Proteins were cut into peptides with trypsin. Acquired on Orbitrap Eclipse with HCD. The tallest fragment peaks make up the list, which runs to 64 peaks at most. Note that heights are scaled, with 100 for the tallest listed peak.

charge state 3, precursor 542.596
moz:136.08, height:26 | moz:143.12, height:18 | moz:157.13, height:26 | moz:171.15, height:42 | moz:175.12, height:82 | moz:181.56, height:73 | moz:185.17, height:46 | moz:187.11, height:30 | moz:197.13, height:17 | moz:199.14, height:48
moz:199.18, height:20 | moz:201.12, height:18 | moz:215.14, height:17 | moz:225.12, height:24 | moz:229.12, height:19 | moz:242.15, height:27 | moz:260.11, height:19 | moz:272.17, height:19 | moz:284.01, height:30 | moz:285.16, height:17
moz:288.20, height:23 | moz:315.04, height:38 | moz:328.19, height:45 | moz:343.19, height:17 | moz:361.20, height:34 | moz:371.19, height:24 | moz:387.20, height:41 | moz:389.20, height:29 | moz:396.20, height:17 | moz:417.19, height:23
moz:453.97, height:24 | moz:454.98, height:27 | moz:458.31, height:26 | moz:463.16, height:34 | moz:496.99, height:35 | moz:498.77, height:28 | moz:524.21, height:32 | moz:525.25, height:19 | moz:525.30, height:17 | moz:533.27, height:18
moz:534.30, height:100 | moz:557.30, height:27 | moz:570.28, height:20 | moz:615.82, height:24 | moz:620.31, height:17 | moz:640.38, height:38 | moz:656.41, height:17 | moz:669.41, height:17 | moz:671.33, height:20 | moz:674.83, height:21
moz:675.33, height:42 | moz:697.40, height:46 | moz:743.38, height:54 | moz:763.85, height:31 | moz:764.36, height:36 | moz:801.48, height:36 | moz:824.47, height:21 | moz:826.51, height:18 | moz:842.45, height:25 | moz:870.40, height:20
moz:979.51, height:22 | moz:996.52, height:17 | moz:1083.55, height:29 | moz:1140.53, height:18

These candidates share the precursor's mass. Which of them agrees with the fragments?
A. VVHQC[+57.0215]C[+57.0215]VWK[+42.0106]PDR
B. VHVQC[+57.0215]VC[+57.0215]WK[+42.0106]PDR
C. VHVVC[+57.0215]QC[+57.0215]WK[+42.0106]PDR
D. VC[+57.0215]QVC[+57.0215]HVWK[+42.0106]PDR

D fits best. Per candidate, the matched b and y ions number 7 for A, 5 for B, 5 for C and 9 for D.

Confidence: 99%
Assigned peaks:
143.12: K(ac) immonium
175.12: y1
260.11: b2
387.20: y3
557.30: y4
570.28: y8++
674.83: y10-H2O++
675.33: y10-NH3++
743.38: y5
763.85: y11++
764.36: y11++ isotope
842.45: y6
979.51: y7